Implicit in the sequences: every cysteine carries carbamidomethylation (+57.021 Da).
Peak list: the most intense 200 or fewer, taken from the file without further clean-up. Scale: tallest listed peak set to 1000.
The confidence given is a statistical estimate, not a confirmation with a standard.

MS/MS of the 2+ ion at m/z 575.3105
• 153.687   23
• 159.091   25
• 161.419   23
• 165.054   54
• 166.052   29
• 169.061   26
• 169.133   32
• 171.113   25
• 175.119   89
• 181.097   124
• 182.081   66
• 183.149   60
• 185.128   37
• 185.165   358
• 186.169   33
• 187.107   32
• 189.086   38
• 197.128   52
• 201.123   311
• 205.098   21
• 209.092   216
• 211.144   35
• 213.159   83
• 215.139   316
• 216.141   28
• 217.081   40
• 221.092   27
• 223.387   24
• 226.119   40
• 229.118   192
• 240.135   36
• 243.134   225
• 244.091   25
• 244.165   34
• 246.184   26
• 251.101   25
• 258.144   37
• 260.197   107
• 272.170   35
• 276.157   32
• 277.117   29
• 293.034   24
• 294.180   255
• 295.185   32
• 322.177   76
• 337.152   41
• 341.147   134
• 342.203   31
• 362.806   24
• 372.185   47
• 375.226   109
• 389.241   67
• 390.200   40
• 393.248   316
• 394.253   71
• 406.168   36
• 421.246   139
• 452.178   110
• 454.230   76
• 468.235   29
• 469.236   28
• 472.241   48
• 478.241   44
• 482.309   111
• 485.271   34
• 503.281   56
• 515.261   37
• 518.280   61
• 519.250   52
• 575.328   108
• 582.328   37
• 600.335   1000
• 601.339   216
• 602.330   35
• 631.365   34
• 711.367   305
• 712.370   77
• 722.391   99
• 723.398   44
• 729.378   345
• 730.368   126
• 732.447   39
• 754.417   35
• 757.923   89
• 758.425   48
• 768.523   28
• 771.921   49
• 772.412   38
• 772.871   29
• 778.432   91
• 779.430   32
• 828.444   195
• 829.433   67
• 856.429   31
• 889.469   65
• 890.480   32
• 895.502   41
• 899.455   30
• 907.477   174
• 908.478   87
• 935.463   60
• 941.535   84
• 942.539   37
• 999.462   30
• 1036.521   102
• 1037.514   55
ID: [Gln->pyro-Glu]-QPIVEPQDLK (almost certain)
PTMs: cyclisation to pyroglutamate on the N-terminus; Molecular formula: C52H84N12O17; Precursor mass error: -1.1 ppm; Matched intensity: 44%; From protein: DMSO reductase chain A (dmsA, O67280); Position in protein: 628-637; Taxon: Aquifex aeolicus; Order not fixed by the main ion series: Q1-P2, L9-K10
Identified fragments: 181.10 -> a2, 209.09 -> b2, 260.20 -> y2, 294.18 -> a3, 295.19 -> a3 iso1, 322.18 -> b3, 341.15 -> int(PQD), 342.20 -> int(IVE), 375.23 -> y3, 393.25 -> a4, 394.25 -> a4 iso1, 421.25 -> b4, 454.23 -> int(VEPQ), 485.27 -> y4-H2O, 503.28 -> y4, 582.33 -> y5-H2O, 600.34 -> y5, 601.34 -> y5 iso1, 711.37 -> y6-H2O, 712.37 -> y6-H2O iso1, 729.38 -> y6, 828.44 -> y7, 941.54 -> y8, 942.54 -> y8 iso1

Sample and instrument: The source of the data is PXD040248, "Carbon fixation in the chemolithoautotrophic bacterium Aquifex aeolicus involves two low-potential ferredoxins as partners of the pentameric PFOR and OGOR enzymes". The sample was obtained from Aquifex aeolicus. Digestion of the proteins employed trypsin. Instrument: Q Exactive; fragmentation: HCD.